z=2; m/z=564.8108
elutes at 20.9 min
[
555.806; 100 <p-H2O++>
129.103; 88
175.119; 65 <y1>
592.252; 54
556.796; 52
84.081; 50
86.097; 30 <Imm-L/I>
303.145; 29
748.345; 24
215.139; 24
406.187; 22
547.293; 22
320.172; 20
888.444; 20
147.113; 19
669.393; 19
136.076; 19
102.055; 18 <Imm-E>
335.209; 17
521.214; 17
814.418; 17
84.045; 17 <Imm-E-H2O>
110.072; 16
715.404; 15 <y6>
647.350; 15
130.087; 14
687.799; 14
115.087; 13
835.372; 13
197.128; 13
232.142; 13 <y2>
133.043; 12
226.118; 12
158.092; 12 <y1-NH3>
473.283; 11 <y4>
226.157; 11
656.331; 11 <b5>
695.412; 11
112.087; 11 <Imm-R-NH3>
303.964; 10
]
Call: QRELEQLGR (99%)
Molecular formula: C46H81N17O16; Monoisotopic mass: 1127.6047 Da; Share of listed intensity explained: 31%; Backbone bonds with an ion: 4 of 8; Taxon: Mus musculus; Precursor neutral mass: 1127.607 Da; Order taken from the database: Q1-E3, L4-E5, Q6-L7

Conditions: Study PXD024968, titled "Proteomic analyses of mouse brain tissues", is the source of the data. In terms of species, the sample is from Mus musculus. Protease: trypsin. Which instrument and fragmentation? Q Exactive HF and HCD.